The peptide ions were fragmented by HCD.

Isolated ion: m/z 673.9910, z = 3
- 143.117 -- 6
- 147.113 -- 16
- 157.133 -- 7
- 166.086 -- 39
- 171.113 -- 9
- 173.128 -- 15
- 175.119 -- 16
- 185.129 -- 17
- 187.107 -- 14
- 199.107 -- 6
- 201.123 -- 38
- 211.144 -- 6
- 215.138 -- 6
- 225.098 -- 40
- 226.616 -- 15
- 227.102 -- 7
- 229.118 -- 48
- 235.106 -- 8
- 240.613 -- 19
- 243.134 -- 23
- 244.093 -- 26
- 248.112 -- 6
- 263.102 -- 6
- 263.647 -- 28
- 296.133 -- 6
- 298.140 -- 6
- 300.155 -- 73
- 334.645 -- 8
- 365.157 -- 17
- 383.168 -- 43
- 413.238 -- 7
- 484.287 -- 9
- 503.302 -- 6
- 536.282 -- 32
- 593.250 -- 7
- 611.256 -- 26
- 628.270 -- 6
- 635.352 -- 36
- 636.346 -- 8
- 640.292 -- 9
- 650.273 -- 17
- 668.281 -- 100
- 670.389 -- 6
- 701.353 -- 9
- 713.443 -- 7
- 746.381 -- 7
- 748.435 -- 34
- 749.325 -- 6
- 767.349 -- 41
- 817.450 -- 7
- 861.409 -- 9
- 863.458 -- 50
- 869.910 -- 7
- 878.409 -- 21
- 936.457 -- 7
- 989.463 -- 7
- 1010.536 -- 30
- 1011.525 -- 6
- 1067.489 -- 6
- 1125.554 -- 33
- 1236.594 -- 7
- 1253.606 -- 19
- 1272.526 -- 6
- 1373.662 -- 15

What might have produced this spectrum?
HSASPMGVQDFDIVRDVF
Confidence: almost certain

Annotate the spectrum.
668.281 (b7), 863.458 (y7), 229.118 (DI internal), 383.168 (b4), 767.349 (b8), 225.098 (b2), 166.086 (y1), 201.123 (DI-CO internal), 635.352 (y5), 748.435 (y6), 1125.554 (y9), 536.282 (y4), 1010.536 (y8), 611.256 (b6), 244.093 (QD internal), 878.409 (b16++), 240.613 (b5++), 1253.606 (y10), 365.157 (b4-H2O), 650.273 (b7-H2O), 484.287 (DIVR internal), 334.645 (b7++), 235.106 (DF-CO internal), 1236.594 (y10-NH3), 593.250 (b6-H2O), 628.270 (PMGVQD internal), 1272.526 (b12), 263.102 (DF internal), 296.133 (b3)